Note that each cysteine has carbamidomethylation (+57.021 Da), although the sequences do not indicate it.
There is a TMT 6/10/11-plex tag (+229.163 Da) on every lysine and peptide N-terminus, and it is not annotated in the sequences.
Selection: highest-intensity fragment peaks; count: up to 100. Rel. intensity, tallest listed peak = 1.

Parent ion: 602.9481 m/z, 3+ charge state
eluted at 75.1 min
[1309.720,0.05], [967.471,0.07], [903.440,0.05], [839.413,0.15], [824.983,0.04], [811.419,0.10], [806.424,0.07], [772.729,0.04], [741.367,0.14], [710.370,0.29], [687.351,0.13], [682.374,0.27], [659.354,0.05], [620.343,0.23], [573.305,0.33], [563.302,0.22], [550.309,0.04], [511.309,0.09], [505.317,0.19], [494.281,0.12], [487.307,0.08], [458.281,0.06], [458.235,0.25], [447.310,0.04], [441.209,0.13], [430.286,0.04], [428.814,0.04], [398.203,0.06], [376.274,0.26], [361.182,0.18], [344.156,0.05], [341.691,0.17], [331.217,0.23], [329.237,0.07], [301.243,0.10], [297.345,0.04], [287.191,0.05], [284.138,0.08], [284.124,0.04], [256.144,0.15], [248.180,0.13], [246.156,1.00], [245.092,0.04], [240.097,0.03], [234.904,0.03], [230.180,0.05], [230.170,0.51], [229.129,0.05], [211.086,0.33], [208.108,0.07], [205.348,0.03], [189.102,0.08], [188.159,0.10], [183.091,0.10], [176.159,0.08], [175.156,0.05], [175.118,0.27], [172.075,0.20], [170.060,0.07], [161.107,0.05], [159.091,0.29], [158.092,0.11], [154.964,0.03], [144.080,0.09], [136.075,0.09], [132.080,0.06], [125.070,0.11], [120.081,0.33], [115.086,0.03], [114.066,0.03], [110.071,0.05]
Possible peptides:
1. VEDNFS[+79.9663]WDEK: 0.99
Modifications: phosphorylation on S6; Theoretical neutral mass: 1805.8279 Da; Source protein: Zinc finger protein 397 (ZNF397, Q8NF99); Position in protein: 26-35; Protein's organism: Homo sapiens; Order not shown by the fragments: F5-S6
Marked peaks: 376.274 y1 +K | 505.317 y2 +E | 620.343 y3 +D | 806.424 y4 +W | 329.237 b1 +V | 458.281 b2 +E | 573.305 b3 +D | 687.351 b4 +N | 487.307 y2-H2O | 903.440 b6-H3PO4 | 301.243 a1 | 430.286 a2 | 659.354 a4 | 120.081 immonium F | 159.091 immonium W | 230.170 cleaved tag

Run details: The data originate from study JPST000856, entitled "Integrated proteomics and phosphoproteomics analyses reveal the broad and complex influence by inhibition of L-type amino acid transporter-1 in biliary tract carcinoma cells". Taxonomy: Homo sapiens. Recorded for this sample: strain: KKU-100; material: biliary tract cancer cells; extract: IMAC phosphopeptide enrichment. The digestion used trypsin. Note that the instrument was Q Exactive.